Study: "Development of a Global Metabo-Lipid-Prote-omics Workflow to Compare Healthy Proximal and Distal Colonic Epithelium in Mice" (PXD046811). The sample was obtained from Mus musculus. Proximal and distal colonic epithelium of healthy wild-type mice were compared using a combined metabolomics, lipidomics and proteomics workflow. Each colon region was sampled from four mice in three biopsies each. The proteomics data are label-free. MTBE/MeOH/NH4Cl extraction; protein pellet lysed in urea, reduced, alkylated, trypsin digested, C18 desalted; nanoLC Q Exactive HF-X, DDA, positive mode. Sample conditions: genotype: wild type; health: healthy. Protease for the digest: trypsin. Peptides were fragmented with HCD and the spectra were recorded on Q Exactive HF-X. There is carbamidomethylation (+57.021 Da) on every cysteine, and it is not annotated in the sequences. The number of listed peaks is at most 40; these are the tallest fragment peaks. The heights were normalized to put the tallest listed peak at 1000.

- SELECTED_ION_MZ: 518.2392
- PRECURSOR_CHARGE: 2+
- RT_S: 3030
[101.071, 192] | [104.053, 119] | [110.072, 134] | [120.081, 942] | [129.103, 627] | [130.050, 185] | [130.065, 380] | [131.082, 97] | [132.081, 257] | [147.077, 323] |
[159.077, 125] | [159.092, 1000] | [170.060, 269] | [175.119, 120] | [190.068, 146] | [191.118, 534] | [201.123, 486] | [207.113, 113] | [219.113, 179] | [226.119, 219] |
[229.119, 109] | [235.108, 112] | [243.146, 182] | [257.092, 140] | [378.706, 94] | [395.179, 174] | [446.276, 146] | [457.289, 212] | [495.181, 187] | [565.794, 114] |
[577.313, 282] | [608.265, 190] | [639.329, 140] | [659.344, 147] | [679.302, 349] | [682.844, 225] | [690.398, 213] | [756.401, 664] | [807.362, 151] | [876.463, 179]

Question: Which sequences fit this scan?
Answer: {"DLQALCCR": "almost certain"}

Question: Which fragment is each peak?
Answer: a2 at 201.123, y5 at 679.302, imm(Q) at 101.071, y4 at 608.265, y3 at 495.181, y6 at 807.362, y1 at 175.119, b2 at 229.119

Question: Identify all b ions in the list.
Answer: b2.

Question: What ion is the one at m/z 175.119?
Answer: For m/z 175.119, the assignment is y1: the last residue (R), charge 1+.